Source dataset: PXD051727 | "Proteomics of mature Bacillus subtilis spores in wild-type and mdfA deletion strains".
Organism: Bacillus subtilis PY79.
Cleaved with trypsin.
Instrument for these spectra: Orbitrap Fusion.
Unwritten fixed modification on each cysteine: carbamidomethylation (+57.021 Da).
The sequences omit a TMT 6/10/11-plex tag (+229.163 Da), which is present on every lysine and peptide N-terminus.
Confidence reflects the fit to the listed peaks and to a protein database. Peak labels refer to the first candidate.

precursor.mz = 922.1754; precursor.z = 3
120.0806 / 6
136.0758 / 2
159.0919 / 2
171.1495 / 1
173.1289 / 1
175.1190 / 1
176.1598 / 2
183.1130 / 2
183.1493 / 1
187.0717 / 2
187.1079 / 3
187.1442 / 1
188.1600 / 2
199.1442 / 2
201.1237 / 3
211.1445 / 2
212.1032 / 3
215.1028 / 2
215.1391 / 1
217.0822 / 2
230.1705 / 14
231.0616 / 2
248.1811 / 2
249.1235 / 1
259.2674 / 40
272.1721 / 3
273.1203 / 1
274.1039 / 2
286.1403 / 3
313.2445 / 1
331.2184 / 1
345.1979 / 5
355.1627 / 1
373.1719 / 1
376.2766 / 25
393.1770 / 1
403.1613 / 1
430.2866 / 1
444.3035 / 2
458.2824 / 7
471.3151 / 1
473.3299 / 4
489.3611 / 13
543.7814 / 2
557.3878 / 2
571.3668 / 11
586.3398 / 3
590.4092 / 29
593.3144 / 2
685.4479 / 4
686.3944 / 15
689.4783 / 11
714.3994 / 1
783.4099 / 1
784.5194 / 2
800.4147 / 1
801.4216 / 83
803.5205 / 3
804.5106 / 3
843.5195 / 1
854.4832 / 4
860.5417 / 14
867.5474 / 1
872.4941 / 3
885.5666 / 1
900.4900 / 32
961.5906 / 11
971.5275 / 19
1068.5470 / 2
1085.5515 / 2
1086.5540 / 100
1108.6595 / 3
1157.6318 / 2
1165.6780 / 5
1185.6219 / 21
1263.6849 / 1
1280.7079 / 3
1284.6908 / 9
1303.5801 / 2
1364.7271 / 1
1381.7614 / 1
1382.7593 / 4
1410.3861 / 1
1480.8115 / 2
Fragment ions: imm F at 120.0806, int(VV-CO) at 171.1495, int(VT-CO) at 173.1289, int(VT-H2O) at 183.1130, int(AD) at 187.0717, int(DV-CO) at 187.1079, int(TL-CO) at 187.1442, int(VV) at 199.1442, int(VT) at 201.1237, int(DV) at 215.1028, int(TL) at 215.1391, int(TD) at 217.0822, tag ion at 230.1705, int(DD) at 231.0616, int(FT) at 249.1235, int(TGN) at 273.1203, int(TDG) at 274.1039, int(DVA) at 286.1403, b1 at 345.1979, int(VTDG) at 373.1719, y1 at 376.2766, a2 at 430.2866, b2 at 458.2824, y2 at 489.3611, b3 at 571.3668, y3 at 590.4092, b4 at 686.3944, y4 at 689.4783, b5-H2O at 783.4099, b5 at 801.4216, y5 at 803.5205, y6-NH3 at 843.5195, y6 at 860.5417, a6 at 872.4941, b6 at 900.4900, y7 at 961.5906, b7 at 971.5275, b8-H2O at 1068.5470, b8 at 1086.5540, y8 at 1108.6595, a9 at 1157.6318, y9 at 1165.6780, b9 at 1185.6219, y10-NH3 at 1263.6849, y10 at 1280.7079, b10 at 1284.6908, y11-NH3 at 1364.7271, y11 at 1381.7614, parent 2+ at 1382.7593, y12 at 1480.8115
Sequence: DLLDDVADVVVTDGFTGNVTLK
Estimated probability: 0.99
Modified residues: only the fixed ones
Precursor error: +3.5 ppm
Bonds covered: 21 of 21
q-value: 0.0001
From protein: Phosphate acyltransferase (plsX, P71018)
Protein's organism: Bacillus subtilis